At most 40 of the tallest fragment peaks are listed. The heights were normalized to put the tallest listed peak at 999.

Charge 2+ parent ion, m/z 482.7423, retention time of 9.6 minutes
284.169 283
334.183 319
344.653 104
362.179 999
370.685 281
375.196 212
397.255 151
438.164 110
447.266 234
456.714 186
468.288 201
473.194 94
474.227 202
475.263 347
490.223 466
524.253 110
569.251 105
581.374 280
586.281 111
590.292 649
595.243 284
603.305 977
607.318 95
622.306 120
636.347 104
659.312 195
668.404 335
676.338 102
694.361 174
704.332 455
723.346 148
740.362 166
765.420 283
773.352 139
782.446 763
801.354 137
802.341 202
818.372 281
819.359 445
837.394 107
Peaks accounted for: y3 = 375.20, y4 = 490.22, y5 = 603.31, y6 = 740.36, y6²⁺ = 370.69, b3 = 362.18, b4 = 475.26, b5 = 590.29, b6 = 704.33, b7 = 818.37, y4-NH3 = 473.19, y5-NH3 = 586.28, b7-NH3 = 801.35, a3 = 334.18, a4 = 447.27, a6 = 676.34, prec-NH3²⁺ = 474.23
Hits:
* (-18.01)-ELHLDNNK: 70%
Observed mass: 963.470 Da

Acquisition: The sample under study is from Homo sapiens. Proteolysis was carried out with trypsin. Instrument: autoflex.